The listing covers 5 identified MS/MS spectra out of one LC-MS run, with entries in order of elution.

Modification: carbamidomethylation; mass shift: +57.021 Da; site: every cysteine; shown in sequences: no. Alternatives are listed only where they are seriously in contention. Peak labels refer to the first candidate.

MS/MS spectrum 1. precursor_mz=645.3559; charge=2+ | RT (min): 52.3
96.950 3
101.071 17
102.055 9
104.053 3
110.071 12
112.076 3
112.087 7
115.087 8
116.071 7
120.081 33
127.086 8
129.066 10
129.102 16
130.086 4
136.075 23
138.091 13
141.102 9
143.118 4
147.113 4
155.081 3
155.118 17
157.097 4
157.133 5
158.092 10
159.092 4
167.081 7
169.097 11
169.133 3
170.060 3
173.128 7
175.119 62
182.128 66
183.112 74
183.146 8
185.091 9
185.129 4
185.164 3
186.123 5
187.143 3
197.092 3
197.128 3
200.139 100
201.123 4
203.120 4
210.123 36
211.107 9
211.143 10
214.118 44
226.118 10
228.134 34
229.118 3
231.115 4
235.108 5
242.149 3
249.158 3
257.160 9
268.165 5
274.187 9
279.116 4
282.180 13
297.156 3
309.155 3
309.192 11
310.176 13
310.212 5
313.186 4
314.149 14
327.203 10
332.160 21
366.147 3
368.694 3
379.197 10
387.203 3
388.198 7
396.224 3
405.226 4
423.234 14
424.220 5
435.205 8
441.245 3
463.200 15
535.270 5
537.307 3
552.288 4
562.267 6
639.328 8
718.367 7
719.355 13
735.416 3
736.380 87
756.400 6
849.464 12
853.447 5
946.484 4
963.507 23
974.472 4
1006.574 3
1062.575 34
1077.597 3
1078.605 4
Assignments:
175.119: y1 +R
274.187: y2 +V
405.226: y3 +M
639.328: y5 +SF
736.380: y6 +P
368.694: y6^2
849.464: y7 +I
963.507: y8 +N
1062.575: y9 +V
228.134: b2 +QV
327.203: b3 +V
441.245: b4 +N
158.092: y1-NH3
257.160: y2-NH3
388.198: y3-NH3
535.270: y4-NH3
718.367: y6-H2O
719.355: y6-NH3
946.484: y8-NH3
210.123: b2-H2O
211.107: b2-NH3
309.192: b3-H2O
310.176: b3-NH3
423.234: b4-H2O
424.220: b4-NH3
537.307: b5-NH3
101.071: a1
200.139: a2
157.097: int(PS-CO)
167.081: int(PS-H2O)
185.091: int(PS)
186.123: int(VN-CO)
203.120: int(MV-CO)
211.143: int(IP)
214.118: int(VN)
231.115: int(MV)
235.108: int(SF)
279.116: int(FM)
313.186: int(VVN)
314.149: int(PSF-H2O)
332.160: int(PSF)
366.147: int(SFM)
463.200: int(PSFM)
562.267: int(PSFMV)
104.053: imm. M
112.087: imm. R-NH3
120.081: imm. F
Possible peptides:
1. QVVNIPSFMVR 99%
Molecular formula: C58H96N16O15S; Bonds covered: 8 of 10; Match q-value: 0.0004; Residues whose order the peaks leave open: Q1-V2, S7-F8

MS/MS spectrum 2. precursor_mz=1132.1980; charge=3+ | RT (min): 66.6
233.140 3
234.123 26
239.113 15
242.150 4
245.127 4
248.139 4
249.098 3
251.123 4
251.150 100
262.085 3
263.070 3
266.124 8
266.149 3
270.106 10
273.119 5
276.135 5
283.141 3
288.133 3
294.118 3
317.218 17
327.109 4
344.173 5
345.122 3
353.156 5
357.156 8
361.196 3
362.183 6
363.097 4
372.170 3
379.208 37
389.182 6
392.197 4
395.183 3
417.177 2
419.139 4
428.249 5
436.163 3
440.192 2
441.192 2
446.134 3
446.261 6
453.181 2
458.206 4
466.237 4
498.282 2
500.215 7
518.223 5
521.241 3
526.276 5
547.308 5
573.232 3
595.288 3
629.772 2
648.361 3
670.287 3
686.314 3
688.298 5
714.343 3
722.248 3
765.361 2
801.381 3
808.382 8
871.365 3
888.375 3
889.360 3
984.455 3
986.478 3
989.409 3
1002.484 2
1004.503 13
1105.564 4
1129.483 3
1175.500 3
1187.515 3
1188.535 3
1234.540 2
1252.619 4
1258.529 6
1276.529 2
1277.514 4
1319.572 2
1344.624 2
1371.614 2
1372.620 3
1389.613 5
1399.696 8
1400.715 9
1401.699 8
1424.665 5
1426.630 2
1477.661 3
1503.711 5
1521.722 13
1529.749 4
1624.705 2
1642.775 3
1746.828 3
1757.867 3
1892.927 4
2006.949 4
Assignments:
317.218: y3 +LGK
446.261: y4 +E
547.308: y5 +T
648.361: y6 +T
808.382: y7 +C
1004.503: y9 +PV
1105.564: y10 +T
1252.619: y11 +F
1424.665: y13 +GD
1521.722: y14 +P
251.150: b2 +LH
379.208: b3 +Q
526.276: b4 +F
686.314: b5 +C
888.375: b7 +SD
989.409: b8 +T
1175.500: b9 +W
1276.529: b10 +T
1389.613: b11 +I
428.249: y4-H2O
986.478: y9-H2O
1503.711: y14-H2O
1426.630: y25-NH3^2
233.140: b2-H2O
361.196: b3-H2O
362.183: b3-NH3
1258.529: b10-H2O
629.772: b10-H2O^2
1371.614: b11-H2O
1187.515: b20-NH3^2
498.282: a4
248.139: int(QF-CO)
262.085: int(CT)
266.124: int(HQ)
270.106: int(PGD)
276.135: int(QF)
288.133: int(TW)
357.156: int(PVC)
363.097: int(CSD)
389.182: int(TWT)
417.177: int(PGDF)
436.163: int(QFC)
458.206: int(TPVC)
518.223: int(PGDFT)
688.298: int(PVCTTE)
1372.620: b11-H2O M+1
Possible peptides:
1. LHQFCSDTWTILFSHPGDFTPVCTTELGK 99%
Molecular formula: C153H224N38O46S2; Bonds covered: 19 of 28; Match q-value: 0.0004; Residues whose order the peaks leave open: L1-H2, S6-D7, L12-H15, G17-D18, P21-V22, L27-K29

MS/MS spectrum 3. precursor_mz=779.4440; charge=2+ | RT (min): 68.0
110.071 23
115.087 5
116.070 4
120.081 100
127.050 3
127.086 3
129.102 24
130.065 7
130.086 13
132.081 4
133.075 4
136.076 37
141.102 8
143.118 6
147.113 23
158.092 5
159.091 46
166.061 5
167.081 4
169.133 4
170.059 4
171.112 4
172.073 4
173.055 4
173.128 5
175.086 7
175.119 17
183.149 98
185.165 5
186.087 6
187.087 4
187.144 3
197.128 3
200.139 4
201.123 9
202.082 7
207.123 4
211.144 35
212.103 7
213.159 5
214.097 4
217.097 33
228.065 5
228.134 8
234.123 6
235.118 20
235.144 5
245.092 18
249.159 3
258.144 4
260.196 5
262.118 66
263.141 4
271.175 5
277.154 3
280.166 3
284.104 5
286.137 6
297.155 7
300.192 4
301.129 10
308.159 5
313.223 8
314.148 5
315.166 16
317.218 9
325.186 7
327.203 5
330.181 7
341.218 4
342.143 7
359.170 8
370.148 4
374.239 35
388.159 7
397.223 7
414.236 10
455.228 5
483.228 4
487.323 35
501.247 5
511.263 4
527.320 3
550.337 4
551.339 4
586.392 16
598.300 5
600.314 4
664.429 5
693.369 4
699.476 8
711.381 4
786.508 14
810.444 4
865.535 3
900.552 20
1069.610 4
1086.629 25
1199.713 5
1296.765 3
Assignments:
147.113: y1 +K
260.196: y2 +I
317.218: y3 +G
374.239: y4 +G
487.323: y5 +L
586.392: y6 +V
699.476: y7 +L
786.508: y8 +S
900.552: y9 +N
1086.629: y10 +W
1199.713: y11 +L
1296.765: y12 +P
262.118: b2 +FN
359.170: b3 +P
129.102: y1-H2O
130.086: y1-NH3
300.192: y3-NH3
1069.610: y10-NH3
245.092: b2-NH3
342.143: b3-NH3
455.228: b4-NH3
234.123: a2
143.118: int(LG-CO)
171.112: int(LG)
173.128: int(SL-CO)
183.149: int(PL-CO)
185.165: int(LV-CO)
201.123: int(SL)
202.082: int(NS)
211.144: int(PL)
212.103: int(NP)
213.159: int(LV)
228.134: int(LGG)
297.155: int(NSL-H2O)
301.129: int(WN)
315.166: int(NSL)
325.186: int(NPL)
327.203: int(VLGG)
341.218: int(LGGI)
370.148: int(WNS-H2O)
388.159: int(WNS)
397.223: int(PLW)
414.236: int(NSLV)
501.247: int(LWNS)
511.263: int(NPLW)
598.300: int(PLWNS)
711.381: int(PLWNSL)
120.081: imm. F
159.091: imm. W
Possible peptides:
1. FNPLWNSLVLGGIK 99%
Molecular formula: C75H116N18O18; Bonds covered: 12 of 13; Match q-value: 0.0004; Residues whose order the peaks leave open: F1-N2

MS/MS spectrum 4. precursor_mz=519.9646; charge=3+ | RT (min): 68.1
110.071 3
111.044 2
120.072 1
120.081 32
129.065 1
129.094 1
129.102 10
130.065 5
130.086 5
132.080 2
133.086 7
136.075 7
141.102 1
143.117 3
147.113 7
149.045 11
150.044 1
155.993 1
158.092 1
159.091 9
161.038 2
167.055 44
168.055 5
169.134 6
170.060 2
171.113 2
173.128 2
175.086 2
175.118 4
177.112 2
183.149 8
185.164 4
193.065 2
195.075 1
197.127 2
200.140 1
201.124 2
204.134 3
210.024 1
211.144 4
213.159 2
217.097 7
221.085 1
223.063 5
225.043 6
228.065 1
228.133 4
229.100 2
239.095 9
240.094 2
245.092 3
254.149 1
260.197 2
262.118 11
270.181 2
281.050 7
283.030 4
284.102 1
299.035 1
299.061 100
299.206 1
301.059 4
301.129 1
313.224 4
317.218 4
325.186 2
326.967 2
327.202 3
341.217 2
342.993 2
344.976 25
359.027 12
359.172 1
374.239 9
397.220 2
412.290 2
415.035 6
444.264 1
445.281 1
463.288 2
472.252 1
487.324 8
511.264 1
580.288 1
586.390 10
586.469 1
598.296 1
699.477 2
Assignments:
147.113: y1 +K
260.197: y2 +I
317.218: y3 +G
374.239: y4 +G
487.324: y5 +L
586.390: y6 +V
699.477: y7 +L
262.118: b2 +FN
359.172: b3 +P
472.252: b4 +L
129.102: y1-H2O
130.086: y1-NH3
299.206: y3-H2O
245.092: b2-NH3
444.264: a4
228.133: int(LGG)
270.181: int(VLG)
325.186: int(NPL)
327.202: int(VLGG)
341.217: int(LGGI)
397.220: int(PLW)
511.264: int(NPLW)
598.296: int(PLWNS)
120.081: imm. F
159.091: imm. W
Possible peptides:
1. FNPLWNSLVLGGIK 99%
Molecular formula: C75H116N18O18; Bonds covered: 10 of 13; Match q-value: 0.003; Residues whose order the peaks leave open: F1-N2, W5-S7

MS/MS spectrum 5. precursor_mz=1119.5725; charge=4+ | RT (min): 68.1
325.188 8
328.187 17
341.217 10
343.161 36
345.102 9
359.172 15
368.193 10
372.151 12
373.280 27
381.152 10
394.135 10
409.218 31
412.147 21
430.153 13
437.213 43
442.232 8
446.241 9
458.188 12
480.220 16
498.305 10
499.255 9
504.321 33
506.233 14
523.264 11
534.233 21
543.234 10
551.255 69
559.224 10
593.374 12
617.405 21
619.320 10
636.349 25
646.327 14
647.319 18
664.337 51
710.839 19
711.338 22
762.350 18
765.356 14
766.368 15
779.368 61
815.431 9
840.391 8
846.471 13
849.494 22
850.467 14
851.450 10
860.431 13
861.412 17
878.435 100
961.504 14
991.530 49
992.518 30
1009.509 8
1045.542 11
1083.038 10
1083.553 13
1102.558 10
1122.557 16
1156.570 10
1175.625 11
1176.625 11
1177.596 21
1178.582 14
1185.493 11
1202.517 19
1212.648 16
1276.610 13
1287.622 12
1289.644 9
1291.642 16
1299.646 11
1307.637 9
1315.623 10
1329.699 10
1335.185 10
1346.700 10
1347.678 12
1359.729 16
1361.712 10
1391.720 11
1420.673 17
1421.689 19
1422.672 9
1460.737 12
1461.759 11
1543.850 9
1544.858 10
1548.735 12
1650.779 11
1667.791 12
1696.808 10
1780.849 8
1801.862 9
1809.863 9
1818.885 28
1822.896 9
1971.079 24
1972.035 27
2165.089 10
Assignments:
373.280: y3 +LIK
504.321: y4 +M
617.405: y5 +I
846.471: y7 +ND
961.504: y8 +D
1175.625: y10 +TL
1346.700: y12 +GN
1460.737: y13 +N
1818.885: y16 +PNF
437.213: b4
551.255: b5 +N
664.337: b6 +I
779.368: b7 +D
878.435: b8 +V
991.530: b9 +L
1177.596: b11 +EG
1291.642: b12 +N
646.327: b12^2
1420.673: b13 +E
710.839: b13^2
1548.735: b14 +Q
2165.089: b39^2
636.349: y11-H2O^2
1801.862: y16-NH3
534.233: b5-NH3
647.319: b6-NH3
762.350: b7-NH3
860.431: b8-H2O
861.412: b8-NH3
1102.558: b10-H2O
766.368: b14-NH3^2
409.218: a4
523.264: a5
328.187: int(IDV)
343.161: int(NID)
345.102: int(DND)
359.172: int(PNF)
372.151: int(NEQ)
381.152: int(EHN)
430.153: int(EGNE)
442.232: int(NIDV)
446.241: int(FINA)
458.188: int(LDND)
480.220: int(HNID)
711.338: b13^2 M+1
1176.625: y10 M+1
Possible peptides:
1. LGEHNIDVLEGNEQFINAAKIITHPNFNGNTLDNDIMLIK 99%
Molecular formula: C197H312N54O63S; Bonds covered: 20 of 39; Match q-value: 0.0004; Residues whose order the peaks leave open: L1-H4, E10-G11, F15-H24, P25-F27, G29-N30, T31-L32, N34-D35

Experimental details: The peptides come from proteins digested with trypsin. The spectra were recorded with HCD fragmentation.